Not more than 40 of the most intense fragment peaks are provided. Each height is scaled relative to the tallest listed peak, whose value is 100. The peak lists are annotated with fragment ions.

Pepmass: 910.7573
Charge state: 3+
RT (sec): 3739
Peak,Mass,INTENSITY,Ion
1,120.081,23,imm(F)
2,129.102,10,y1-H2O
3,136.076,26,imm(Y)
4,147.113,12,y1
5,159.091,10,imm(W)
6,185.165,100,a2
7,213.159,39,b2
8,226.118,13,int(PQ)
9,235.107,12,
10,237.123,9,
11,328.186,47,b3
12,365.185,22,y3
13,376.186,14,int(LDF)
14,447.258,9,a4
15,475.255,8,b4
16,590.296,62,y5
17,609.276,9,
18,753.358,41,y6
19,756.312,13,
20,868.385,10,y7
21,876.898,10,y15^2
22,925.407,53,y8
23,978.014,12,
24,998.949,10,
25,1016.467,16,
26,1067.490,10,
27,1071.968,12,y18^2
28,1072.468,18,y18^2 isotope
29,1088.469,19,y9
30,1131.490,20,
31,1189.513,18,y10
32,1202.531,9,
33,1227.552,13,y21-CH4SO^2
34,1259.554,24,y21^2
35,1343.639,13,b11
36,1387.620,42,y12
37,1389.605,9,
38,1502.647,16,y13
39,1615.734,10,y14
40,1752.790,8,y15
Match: VLDFIM[Oxidation]GWHLDPTTYGDYPQSMK
Confidence: confident, 99%
Close rivals: -
PTMs: oxidation on M6; Elemental formula: C125H180N28O37S2; Error: -0.2 ppm; Intensity explained: 84%; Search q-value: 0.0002; Order not shown by the fragments: V1-L2, M6-W8, P12-T13, P19-Q20, S21-M22

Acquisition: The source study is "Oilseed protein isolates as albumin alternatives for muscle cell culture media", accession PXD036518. The peptides result from digestion with trypsin. Fragmentation: HCD; instrument: Orbitrap Exploris 480.